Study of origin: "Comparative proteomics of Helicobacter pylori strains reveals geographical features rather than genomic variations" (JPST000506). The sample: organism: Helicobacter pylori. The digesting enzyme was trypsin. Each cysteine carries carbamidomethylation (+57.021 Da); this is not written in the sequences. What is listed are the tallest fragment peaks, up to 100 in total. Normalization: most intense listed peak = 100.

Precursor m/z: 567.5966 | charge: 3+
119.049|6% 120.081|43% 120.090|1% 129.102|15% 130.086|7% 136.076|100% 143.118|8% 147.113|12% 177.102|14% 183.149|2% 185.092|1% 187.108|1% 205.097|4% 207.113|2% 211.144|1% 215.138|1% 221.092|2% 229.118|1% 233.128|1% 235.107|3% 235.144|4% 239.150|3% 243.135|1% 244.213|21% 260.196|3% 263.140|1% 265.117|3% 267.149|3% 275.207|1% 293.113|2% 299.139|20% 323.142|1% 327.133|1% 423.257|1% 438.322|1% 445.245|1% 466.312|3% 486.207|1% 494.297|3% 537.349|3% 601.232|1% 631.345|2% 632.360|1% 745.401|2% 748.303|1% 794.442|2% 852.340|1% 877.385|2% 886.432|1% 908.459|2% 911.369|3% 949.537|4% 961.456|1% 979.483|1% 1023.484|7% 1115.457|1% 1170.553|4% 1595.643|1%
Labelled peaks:
| m/z | ion |
|---|---|
| 147.11 | y1 +K |
| 260.20 | y2 +I |
| 423.26 | y3 +Y |
| 494.30 | y4 +A |
| 631.35 | y5 +H |
| 745.40 | y6 +N |
| 908.46 | y7 +Y |
| 1023.48 | y8 +D |
| 1170.55 | y9 +F |
| 327.13 | b2 +YY |
| 129.10 | y1-H2O |
| 130.09 | y1-NH3 |
| 299.14 | a2 |
| 177.10 | internal GF-CO |
| 205.10 | internal GF |
| 207.11 | internal AY-CO |
| 221.09 | internal YG |
| 235.11 | internal AY |
| 323.14 | internal NHA |
| 486.21 | internal YNHA |
| 120.08 | Imm-F |
| 136.08 | Imm-Y |
Candidate: YYGFFDYNHAYIK
Chance of being right: 99%
Molecular formula: C85H105N17O21
Error: +0.5 ppm
Share of listed intensity explained: 72%
Measured neutral mass: 1699.768 Da